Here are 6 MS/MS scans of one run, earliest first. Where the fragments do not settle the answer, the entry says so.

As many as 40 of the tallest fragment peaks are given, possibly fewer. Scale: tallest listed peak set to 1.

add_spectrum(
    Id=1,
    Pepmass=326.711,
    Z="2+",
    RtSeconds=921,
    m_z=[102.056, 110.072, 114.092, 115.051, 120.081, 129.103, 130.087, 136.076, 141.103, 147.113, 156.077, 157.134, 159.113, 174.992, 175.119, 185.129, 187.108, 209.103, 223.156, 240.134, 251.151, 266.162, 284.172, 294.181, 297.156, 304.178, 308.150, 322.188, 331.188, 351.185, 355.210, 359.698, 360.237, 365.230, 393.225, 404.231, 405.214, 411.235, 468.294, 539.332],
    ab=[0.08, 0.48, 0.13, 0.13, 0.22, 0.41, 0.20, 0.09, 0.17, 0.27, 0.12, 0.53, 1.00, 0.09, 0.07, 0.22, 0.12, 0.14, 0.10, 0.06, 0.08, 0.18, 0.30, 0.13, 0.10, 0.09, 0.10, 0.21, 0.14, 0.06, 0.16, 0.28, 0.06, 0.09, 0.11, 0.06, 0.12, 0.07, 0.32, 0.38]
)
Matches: not identified

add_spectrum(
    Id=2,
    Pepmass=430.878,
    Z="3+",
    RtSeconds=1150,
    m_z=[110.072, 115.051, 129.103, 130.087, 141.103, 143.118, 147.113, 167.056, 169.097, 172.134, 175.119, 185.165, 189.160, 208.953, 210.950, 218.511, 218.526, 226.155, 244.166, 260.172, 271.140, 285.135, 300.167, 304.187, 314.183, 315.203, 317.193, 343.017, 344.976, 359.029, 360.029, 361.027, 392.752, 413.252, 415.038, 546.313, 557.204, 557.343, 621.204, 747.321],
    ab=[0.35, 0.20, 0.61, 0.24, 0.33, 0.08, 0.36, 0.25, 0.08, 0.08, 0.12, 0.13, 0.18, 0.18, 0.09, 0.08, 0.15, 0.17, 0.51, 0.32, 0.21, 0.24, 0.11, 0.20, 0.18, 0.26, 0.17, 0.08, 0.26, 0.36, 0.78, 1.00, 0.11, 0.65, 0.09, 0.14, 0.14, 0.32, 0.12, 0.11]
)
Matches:
1) M(ox)PDM(ox)NIK(gg)APK (confidence 0.95)
Explained intensity: 27%; Source protein: Neuroblast differentiation-associated protein AHNAK (AHNAK, Q09666); Residues: 3533-3542; Order not fixed by the main ion series: M1-N5
Fragment matches:
129.10,y1-H2O
244.17,y2
147.11,y1
557.34,y4
315.20,y3
130.09,y1-NH3
226.16,y2-H2O
557.20,b5-CH4SO
621.20,b5

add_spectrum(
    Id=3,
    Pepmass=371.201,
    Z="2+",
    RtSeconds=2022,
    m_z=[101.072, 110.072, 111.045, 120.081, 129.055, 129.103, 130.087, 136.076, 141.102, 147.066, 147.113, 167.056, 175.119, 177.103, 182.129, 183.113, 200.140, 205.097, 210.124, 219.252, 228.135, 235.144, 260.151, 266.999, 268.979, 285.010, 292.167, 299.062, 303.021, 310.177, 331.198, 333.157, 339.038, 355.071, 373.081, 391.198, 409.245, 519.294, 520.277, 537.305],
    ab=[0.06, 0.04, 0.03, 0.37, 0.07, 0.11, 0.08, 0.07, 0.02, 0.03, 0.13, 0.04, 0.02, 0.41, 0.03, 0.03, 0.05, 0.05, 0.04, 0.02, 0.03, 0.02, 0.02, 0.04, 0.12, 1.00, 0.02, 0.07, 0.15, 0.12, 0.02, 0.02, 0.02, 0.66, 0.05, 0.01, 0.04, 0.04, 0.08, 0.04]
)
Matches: no confident match

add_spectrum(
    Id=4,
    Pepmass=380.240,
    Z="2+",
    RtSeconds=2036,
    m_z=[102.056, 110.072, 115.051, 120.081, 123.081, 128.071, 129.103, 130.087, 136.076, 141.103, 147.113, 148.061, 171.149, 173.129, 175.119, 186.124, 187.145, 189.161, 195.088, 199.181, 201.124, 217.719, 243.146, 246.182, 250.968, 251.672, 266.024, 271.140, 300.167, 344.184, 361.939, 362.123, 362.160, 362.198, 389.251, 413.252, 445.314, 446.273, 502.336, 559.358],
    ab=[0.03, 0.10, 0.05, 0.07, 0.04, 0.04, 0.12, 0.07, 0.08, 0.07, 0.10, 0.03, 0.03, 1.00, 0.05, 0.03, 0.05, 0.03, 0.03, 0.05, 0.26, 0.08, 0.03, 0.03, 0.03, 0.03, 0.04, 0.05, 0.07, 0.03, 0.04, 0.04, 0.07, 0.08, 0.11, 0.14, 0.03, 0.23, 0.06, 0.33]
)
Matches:
1) SILGNKK (confidence 0.50)
2) TVLGLTR (confidence 0.05)
3) SLGLTIR (confidence 0.05)
Fragment matches for the leading candidate:
173.13,a2
559.36,y5
201.12,b2
446.27,y4
413.25,internal LGNK
129.10,y1-H2O
389.25,y3
147.11,y1
130.09,y1-NH3
300.17,internal GNK
243.15,internal NK

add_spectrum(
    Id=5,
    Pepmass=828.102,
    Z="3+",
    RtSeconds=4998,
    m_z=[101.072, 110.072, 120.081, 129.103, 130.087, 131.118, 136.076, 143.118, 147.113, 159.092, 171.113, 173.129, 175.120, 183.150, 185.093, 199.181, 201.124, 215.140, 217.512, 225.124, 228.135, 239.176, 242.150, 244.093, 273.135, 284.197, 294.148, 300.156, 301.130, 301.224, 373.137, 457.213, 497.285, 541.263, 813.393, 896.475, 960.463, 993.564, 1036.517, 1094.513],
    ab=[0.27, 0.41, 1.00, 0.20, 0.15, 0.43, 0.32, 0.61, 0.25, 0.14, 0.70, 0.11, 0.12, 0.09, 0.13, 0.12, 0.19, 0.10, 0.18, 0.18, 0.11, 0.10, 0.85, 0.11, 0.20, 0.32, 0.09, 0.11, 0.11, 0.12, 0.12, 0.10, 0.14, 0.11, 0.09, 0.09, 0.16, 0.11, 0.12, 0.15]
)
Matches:
1) AVLQPSINEEIQTVFNK(gg)YM(ox)K (confidence 0.80)
Fragment matches:
120.08,immonium F
242.15,internal LQ
171.11,b2
143.12,a2
284.20,b3
136.08,immonium Y
101.07,immonium Q
147.11,y1
129.10,y1-H2O
201.12,internal SI
960.46,y6
130.09,y1-NH3
185.09,internal PS
373.14,internal NEE
541.26,internal PSINE
244.09,internal NE
228.14,internal IN
173.13,internal SI-CO
457.21,y3
813.39,y5
294.15,y2

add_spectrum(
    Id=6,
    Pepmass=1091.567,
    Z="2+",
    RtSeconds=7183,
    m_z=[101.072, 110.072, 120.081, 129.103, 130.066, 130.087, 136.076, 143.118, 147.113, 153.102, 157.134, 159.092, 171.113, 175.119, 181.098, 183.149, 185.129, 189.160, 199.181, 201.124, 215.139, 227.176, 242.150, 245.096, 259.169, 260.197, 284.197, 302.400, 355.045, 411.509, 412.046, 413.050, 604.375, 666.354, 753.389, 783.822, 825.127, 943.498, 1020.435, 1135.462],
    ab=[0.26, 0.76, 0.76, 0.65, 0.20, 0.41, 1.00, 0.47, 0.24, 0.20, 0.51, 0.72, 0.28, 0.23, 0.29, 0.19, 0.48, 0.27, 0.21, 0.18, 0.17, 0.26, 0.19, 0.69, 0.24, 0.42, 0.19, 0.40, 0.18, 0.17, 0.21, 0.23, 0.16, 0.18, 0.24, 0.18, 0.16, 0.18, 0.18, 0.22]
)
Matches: no peptide assigned

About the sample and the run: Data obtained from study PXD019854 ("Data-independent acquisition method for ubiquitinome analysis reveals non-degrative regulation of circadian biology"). The biological source of the sample is Homo sapiens. Conditions of this sample: strain: U2OS; material: cells; treatment: MG132 (proteasome inhibitor); dose: 10 µM; time: 4 h; medium: DMEM with 10% fetal bovine serum; extract: diGly (K-ε-GG) antibody enrichment; fraction: pool P1. The peptides result from digestion with trypsin. How were the spectra acquired? On Q Exactive, using HCD.